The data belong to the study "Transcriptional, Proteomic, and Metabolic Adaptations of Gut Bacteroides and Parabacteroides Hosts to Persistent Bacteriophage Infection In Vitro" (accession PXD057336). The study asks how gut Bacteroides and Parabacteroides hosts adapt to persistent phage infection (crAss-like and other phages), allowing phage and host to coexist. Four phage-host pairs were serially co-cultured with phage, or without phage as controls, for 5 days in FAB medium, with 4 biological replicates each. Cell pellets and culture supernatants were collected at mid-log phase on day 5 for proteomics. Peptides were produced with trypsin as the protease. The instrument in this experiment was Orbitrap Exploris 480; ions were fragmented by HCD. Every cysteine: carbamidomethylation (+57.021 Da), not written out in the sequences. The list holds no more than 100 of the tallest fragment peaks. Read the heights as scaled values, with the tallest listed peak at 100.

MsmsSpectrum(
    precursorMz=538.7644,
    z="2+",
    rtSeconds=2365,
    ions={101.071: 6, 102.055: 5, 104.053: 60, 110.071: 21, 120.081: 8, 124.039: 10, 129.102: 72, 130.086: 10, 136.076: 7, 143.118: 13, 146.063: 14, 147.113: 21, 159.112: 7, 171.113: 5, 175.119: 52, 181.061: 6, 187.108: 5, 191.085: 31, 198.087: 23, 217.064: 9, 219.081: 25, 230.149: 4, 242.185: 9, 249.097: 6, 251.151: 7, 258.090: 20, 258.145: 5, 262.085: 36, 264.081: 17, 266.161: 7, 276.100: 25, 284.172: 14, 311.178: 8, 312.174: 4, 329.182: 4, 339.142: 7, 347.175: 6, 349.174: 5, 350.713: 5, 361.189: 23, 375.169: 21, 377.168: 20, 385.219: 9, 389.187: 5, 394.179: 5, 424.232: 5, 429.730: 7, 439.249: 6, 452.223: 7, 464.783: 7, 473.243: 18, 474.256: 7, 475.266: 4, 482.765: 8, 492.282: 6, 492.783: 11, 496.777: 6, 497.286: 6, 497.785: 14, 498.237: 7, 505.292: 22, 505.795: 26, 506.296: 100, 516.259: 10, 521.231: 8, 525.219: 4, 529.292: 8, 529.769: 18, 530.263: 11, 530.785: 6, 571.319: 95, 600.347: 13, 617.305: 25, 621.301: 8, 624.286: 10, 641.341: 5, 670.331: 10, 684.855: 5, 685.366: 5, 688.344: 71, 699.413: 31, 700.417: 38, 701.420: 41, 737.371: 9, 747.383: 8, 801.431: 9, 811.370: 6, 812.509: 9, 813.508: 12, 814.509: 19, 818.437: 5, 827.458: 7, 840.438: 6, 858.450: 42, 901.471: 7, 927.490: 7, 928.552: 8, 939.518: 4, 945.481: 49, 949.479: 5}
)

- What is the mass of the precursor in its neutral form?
  1075.514 Da, the result of (m/z minus 1.00728) times 2.

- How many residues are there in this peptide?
  10 amino acid residues.

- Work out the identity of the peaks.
  147.113 y1+, 284.172 y2+, 385.219 y3+, 516.259 y4+, 617.305 y5+, 688.344 y6+, 801.431 y7+, 858.450 y8+, 429.730 y8++, 945.481 y9+, 473.243 y9++, 219.081 b2+, 276.100 b3+, 389.187 b4+, 129.102 y1-H2O+, 130.086 y1-NH3+, 266.161 y2-H2O+, 670.331 y6-H2O+, 840.438 y8-H2O+, 258.090 b3-H2O+, 191.085 a2+, 361.189 a4+, 258.145 internal SGI, 329.182 internal SGIA, 104.053 immonium M, 110.071 immonium H

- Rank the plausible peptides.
  MSGIATMTHK (prob. 99%)

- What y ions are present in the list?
  y1, y2, y3, y4, y5, y6, y7, y8 and y9.